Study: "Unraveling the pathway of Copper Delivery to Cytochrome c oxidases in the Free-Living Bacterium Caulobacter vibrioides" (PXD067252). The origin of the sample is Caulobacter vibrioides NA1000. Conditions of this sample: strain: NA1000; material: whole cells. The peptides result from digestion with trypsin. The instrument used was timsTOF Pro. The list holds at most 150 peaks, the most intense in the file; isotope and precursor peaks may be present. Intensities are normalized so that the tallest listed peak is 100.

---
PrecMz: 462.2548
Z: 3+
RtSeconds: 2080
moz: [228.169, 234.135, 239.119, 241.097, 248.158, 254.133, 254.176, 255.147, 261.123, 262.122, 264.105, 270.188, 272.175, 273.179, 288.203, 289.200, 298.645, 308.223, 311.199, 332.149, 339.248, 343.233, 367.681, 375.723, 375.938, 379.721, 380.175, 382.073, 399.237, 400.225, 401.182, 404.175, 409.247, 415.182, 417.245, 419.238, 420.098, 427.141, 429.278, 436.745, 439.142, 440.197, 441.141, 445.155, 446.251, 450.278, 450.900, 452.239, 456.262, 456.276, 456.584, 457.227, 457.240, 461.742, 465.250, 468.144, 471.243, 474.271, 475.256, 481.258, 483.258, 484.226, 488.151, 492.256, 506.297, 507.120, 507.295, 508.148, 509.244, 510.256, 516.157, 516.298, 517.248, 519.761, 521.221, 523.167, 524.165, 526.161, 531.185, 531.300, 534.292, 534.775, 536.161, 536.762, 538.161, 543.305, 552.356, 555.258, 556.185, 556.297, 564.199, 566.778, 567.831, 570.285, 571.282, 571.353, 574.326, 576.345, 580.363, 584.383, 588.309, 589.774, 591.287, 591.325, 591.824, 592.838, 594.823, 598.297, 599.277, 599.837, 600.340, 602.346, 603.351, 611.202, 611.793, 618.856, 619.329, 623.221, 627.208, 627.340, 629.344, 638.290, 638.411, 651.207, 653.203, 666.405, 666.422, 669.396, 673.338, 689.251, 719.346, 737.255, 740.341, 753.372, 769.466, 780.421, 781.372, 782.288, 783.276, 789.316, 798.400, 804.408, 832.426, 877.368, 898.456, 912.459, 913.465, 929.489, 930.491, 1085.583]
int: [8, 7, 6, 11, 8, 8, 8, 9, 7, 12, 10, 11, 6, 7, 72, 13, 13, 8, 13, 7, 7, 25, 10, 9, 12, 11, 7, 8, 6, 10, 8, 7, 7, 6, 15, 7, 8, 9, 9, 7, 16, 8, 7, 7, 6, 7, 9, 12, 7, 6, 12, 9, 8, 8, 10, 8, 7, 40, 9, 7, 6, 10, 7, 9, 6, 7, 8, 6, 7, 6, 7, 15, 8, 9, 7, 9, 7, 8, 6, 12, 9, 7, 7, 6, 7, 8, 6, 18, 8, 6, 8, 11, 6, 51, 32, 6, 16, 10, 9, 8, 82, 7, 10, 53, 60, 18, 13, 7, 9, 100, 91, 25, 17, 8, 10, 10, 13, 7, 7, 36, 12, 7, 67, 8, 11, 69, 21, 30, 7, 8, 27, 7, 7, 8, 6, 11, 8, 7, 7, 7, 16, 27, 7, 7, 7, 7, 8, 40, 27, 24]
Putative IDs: {"WLRPLMNGEIR": 0.99}
Mods: none
Calculated mass: 1383.7445 Da
Source protein: Acyl-CoA dehydrogenase (CCNA_00726, A0A0H3C5E8)
Location: 133-143
Observed mass: 1383.743 Da
Residues whose order the peaks leave open: I10-R11
Marked peaks:
- 272.175: a2
- 288.203: y2
- 399.237: y3-H2O
- 400.225: y3-NH3
- 417.245: y3
- 456.262: y4-H2O
- 456.276: b3
- 456.584: precursor-NH3+++
- 457.240: y4-NH3
- 465.250: y8++
- 474.271: y4
- 534.292: y9-H2O++
- 534.775: y9-NH3++
- 543.305: y9++
- 588.309: y5
- 591.325: y10-NH3++
- 591.824: y10-NH3++ isotope
- 599.837: y10++
- 600.340: y10++ isotope
- 638.411: a5
- 666.405: b5
- 719.346: y6
- 780.421: b6-NH3
- 832.426: y7
- 912.459: y8-NH3
- 913.465: y8-NH3 isotope
- 929.489: y8
- 930.491: y8 isotope
- 1085.583: y9